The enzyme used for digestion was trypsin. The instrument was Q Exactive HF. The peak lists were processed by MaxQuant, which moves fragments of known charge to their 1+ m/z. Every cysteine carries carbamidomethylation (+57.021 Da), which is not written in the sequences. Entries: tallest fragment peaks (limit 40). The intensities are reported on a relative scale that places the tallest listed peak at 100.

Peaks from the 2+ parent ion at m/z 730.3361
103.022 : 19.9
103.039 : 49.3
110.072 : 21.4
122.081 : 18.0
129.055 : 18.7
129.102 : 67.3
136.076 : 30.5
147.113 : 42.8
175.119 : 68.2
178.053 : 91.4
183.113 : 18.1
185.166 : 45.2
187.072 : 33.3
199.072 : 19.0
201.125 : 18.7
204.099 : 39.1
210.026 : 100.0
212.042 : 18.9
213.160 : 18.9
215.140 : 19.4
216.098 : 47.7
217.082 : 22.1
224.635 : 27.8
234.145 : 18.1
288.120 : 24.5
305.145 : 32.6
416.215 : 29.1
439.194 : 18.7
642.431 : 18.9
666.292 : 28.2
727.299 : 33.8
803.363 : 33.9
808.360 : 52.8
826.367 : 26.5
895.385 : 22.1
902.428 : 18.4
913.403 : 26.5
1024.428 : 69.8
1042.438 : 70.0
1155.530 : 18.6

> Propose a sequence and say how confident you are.
ATHESNSVSEITNA
Estimated probability: 99%

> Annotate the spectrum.
110.072  imm H
187.072  y2-NH3
204.099  y2
288.120  y3-NH3
305.145  y3
439.194  b4
727.299  b7
808.360  b8-H2O
826.367  b8
895.385  b9-H2O
913.403  b9
1024.428  b10-H2O
1042.438  b10
1155.530  b11

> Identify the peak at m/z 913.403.
m/z: 913.403 | Ion: b9 | Description: the first 9 residues (ATHESNSVS), charge 1+

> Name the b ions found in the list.
b4, b7, b8, b9, b10 and b11.